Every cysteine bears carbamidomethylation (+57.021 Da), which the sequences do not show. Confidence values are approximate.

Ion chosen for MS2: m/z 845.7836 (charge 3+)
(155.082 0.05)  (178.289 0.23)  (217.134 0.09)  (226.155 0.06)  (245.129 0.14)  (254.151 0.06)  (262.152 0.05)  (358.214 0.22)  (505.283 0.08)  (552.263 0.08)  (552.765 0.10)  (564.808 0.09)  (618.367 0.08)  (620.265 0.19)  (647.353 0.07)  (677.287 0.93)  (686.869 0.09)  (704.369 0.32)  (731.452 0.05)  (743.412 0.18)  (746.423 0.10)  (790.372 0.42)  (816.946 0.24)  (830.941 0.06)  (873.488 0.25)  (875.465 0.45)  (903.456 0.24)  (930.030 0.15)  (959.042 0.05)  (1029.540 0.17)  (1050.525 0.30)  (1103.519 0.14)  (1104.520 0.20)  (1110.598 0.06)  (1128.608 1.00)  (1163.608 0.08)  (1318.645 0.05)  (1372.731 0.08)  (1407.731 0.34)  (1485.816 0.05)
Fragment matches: 262.152 y2 +SR | 620.265 y5 +NDE | 677.287 y6 +G | 790.372 y7 +L | 903.456 y8 +L | 1050.525 y9 +F | 1163.608 y10 +L | 1407.731 y12 +PF | 704.369 y12^2+ | 830.941 y15^2+ +PGV | 647.353 b6 | 746.423 b7 +V | 875.465 b8 +E | 1029.540 b10 +PG | 1128.608 b11 +V | 564.808 b11^2+ | 1372.731 b13 +PF | 686.869 b13^2+ | 1485.816 b14 +L | 743.412 b14^2+ | 816.946 b15^2+ +F | 873.488 b16^2+ +L | 930.030 b17^2+ +L | 1110.598 b11-H2O | 155.082 int GP | 217.134 int PF-CO | 245.129 int PF | 254.151 int PGV | 358.214 int PFL | 505.283 int PFLF | 618.367 int PFLFL | 731.452 int PFLFLL
Candidates:
1. HGPLEIVEPGVPFLFLLGNDESR - 99%
Mods: none
Monoisotopic mass: 2534.3169 Da
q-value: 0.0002
Precursor neutral mass: 2534.329 Da

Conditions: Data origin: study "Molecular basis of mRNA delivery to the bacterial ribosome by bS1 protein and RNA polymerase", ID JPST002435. Source species: Escherichia coli. Conditions of this sample: fraction: peptide SEC fraction 7. The proteins had been digested by trypsin. Fragmentation: HCD; instrument: Orbitrap Fusion Lumos.